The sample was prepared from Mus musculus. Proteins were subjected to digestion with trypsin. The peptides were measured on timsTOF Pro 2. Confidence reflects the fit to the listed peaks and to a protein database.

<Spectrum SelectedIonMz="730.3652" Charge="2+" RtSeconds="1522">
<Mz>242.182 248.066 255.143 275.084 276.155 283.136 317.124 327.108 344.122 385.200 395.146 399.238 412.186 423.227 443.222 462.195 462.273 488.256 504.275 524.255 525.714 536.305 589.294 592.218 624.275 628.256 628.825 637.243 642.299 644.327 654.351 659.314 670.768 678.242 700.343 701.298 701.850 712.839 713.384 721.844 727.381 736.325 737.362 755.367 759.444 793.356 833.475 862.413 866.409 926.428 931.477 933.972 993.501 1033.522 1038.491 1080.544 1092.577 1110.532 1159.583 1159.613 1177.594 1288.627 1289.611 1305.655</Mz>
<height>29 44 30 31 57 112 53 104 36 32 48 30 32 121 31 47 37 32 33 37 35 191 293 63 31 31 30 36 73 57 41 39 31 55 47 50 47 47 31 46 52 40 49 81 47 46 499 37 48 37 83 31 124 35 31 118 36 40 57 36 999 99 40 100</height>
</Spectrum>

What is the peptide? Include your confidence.
GPQPSC[Carbamidomethyl]PTVLFEK
P(correct): 99%

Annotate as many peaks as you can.
a3: 255.143
y2: 276.155
b3: 283.136
y3: 423.227
y8-H2O(2+): 488.256
y4: 536.305
y10(2+): 589.294
y11-H2O(2+): 644.327
y12(2+): 701.850
precursor-NH3(2+): 721.844
y7: 833.475
y8: 993.501
y9: 1080.544
y10-H2O: 1159.583
y10: 1177.594
y11-NH3: 1288.627
y11: 1305.655